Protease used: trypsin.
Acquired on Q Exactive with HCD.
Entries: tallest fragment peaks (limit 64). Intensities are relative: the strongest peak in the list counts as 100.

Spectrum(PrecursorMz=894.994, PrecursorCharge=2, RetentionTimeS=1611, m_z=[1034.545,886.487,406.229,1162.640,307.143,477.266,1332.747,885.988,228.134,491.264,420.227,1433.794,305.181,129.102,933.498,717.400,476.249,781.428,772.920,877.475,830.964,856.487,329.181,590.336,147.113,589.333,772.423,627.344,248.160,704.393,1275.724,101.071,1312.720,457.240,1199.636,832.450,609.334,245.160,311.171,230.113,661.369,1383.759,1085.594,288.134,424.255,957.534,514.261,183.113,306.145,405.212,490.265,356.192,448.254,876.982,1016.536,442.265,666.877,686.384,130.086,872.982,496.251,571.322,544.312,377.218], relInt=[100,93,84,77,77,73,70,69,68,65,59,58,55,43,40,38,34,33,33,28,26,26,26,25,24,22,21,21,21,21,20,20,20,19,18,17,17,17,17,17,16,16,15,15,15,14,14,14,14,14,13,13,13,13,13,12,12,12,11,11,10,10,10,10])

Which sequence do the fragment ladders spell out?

Taking the precursor at m/z 894.994 with its charge of 2+, we get a neutral mass of 1787.973 Da.

y ladder, starting at 19.018 for water plus a proton, read from the C-terminus:
y1 147.113: +128.095 = K
y2 248.160: +101.047 = T
y3 305.181: +57.021 = G
y4 406.229: +101.048 = T
y5 477.266: +71.037 = A
y7 704.393: +227.127 = a gap that could be A + R, or L/I + N, or Q + V
y8 832.450: +128.057 = Q
y9 933.498: +101.048 = T
y10 1034.545: +101.047 = T
y11 1162.640: +128.095 = K
y12 1275.724: +113.084 = L/I
y13 1332.747: +57.023 = G
y14 1433.794: +101.047 = T
Delta (MH+ - last y): 355.19 = an open gap

b series | from N-terminus | start H+ (1.007):
b? 228.134: +227.127 = a gap that could be A + R, or L/I + N, or Q + V
b? 356.192: +128.058 = Q
b? 457.240: +101.048 = T
b? 514.261: +57.021 = G
b? 627.344: +113.083 = L/I
b? 856.487: +229.143 = a gap that could be K + T
b? 957.534: +101.047 = T
b? 1085.594: +128.060 = Q
b? 1199.636: +114.042 = N
b? 1312.720: +113.084 = L/I
b? 1383.759: +71.039 = A

So far the sequence reads <227.127>QTGLKTTQNLATGTK, with masses in place of the unread parts. L stands for leucine or isoleucine, which have the same mass.

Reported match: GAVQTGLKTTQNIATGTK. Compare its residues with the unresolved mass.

- GAV: calculated 227.127, observed 227.127
Total: 1787.974 Da calculated, 1787.973 Da from the precursor.

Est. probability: 99%
Fragment annotation: 147.113 [y1]; 248.160 [y2]; 305.181 [y3]; 406.229 [y4]; 477.266 [y5]; 704.393 [y7]; 832.450 [y8]; 933.498 [y9]; 1034.545 [y10]; 1162.640 [y11]; 1275.724 [y12]; 1332.747 [y13]; 666.877 [y13^2]; 1433.794 [y14]; 717.400 [y14^2]; 781.428 [y15^2]; 830.964 [y16^2]; 228.134 [b3]; 356.192 [b4]; 457.240 [b5]; 514.261 [b6]; 627.344 [b7]; 856.487 [b9]; 957.534 [b10]; 1085.594 [b11]; 1199.636 [b12]; 1312.720 [b13]; 1383.759 [b14]; 129.102 [y1-H2O]; 130.086 [y1-NH3]; 686.384 [y7-H2O]; 1016.536 [y10-H2O]; 772.423 [y15-H2O^2]; 772.920 [y15-NH3^2]; 496.251 [b6-H2O]; 609.334 [b7-H2O]; 101.071 [a2]; 885.988 [precursor-H2O^2]; 886.487 [precursor-NH3^2]; 230.113 [int QT]; 311.171 [int VQT-H2O]; 329.181 [int VQT]